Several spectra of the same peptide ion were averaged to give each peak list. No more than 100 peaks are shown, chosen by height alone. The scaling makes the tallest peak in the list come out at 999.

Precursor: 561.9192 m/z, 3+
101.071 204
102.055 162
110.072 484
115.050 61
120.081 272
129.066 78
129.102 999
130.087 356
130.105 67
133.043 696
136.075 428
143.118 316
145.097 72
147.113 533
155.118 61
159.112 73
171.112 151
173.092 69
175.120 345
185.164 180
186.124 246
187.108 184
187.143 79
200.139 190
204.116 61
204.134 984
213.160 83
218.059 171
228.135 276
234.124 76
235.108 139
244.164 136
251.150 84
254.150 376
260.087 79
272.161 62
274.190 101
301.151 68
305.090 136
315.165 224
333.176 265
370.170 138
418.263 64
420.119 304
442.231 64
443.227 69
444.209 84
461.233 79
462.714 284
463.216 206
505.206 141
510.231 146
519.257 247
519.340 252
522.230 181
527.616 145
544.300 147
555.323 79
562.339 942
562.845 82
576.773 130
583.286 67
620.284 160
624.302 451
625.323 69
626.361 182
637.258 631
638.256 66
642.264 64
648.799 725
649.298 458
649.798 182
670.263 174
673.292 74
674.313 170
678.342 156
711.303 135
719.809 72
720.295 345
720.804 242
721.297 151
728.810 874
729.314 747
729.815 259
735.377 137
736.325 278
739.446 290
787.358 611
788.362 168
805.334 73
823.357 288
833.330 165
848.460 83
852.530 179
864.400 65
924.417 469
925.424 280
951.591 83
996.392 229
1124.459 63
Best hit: GGIC[+57.0215]GSDLHYYQEGK
Certainty: very strong
Modified residues: carbamidomethylation on C4; Chemical formula: C72H106N20O25S; Theoretical neutral mass: 1682.7359 Da; Matched intensity: 64%; Taxon: Escherichia coli
Assignments:
101.071  immonium Q
102.055  immonium E
110.072  immonium H
115.050  b2
129.102  y1-H2O
130.087  y1-NH3
130.105  y1-H2O+i
133.043  immonium C(cam)
136.075  immonium Y
143.118  internal GI-CO
147.113  y1
171.112  internal GI
186.124  y2-H2O
187.108  y2-NH3
200.139  a3
204.134  y2
218.059  internal C[+57.0215]G
228.135  b3
251.150  internal LH
260.087  internal GSD
305.090  internal C[+57.0215]GS
315.165  y3-H2O
333.176  y3
420.119  internal C[+57.0215]GSD
443.227  y4-H2O
444.209  y4-NH3
461.233  y4
462.714  y7^2
463.216  y7^2+i
519.257  y8^2
576.773  y9^2
620.284  y10^2
624.302  y5
648.799  y11^2
649.298  y11^2+i
649.798  y11^2+2i
719.809  y12-H2O^2
720.295  y12-NH3^2
720.804  y12-NH3^2+i
721.297  y12-NH3^2+2i
728.810  y12^2
729.314  y12^2+i
729.815  y12^2+2i
787.358  y6
788.362  y6+i
805.334  y14-NH3^2
924.417  y7
925.424  y7+i

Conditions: Sample organism: Escherichia coli. Peptide fragmentation: HCD.